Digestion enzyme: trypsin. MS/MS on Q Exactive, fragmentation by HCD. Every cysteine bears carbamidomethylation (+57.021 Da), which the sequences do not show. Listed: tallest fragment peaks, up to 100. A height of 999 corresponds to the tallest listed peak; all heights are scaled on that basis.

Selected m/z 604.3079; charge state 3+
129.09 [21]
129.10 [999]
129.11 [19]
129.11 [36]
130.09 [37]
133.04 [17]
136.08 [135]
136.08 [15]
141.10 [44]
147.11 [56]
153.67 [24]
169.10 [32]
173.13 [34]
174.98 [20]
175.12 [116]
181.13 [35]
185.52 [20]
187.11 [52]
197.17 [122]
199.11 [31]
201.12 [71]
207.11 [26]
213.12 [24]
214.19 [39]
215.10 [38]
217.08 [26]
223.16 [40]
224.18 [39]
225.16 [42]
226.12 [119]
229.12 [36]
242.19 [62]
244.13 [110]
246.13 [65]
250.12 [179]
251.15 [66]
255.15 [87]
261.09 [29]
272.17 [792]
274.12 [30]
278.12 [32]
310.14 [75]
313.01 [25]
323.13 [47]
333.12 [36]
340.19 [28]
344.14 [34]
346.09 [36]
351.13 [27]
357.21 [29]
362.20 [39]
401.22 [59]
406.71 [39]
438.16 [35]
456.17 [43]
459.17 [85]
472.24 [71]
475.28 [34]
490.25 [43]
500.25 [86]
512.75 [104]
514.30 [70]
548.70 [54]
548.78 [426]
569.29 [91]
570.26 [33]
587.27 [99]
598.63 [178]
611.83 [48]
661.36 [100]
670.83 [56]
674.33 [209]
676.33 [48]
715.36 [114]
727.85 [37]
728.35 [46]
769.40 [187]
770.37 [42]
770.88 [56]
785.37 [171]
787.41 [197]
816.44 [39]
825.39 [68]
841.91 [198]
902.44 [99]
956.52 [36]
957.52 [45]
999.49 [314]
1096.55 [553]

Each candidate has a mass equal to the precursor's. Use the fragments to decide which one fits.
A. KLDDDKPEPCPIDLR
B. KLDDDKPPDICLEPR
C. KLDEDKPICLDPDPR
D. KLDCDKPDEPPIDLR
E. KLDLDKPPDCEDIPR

B fits best.

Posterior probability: 0.99
Fragment matches:
mz,ion
175.12,y1
272.17,y2
401.22,y3
514.30,y4
674.33,y5
787.41,y6
902.44,y7
999.49,y8
500.25,y8^2
1096.55,y9
548.78,y9^2
727.85,y12^2
785.37,y13^2
841.91,y14^2
242.19,b2
357.21,b3
472.24,b4
587.27,b5
715.36,b6
406.71,b7^2
512.75,b9^2
569.29,b10^2
770.37,b13^2
255.15,y2-17
769.40,y6-18
224.18,b2-18
225.16,b2-17
340.19,b3-17
214.19,a2
598.63,precursor-17^3
201.12,int. LD-28
229.12,int. LD
244.13,int. DK
246.13,int. IC-28
274.12,int. IC
310.14,int. PPD
344.14,int. LDD
459.17,int. LDDD
129.11,R immonium
133.04,C(cam) immonium
728.35,y12^2 M+1
770.88,b13^2 M+1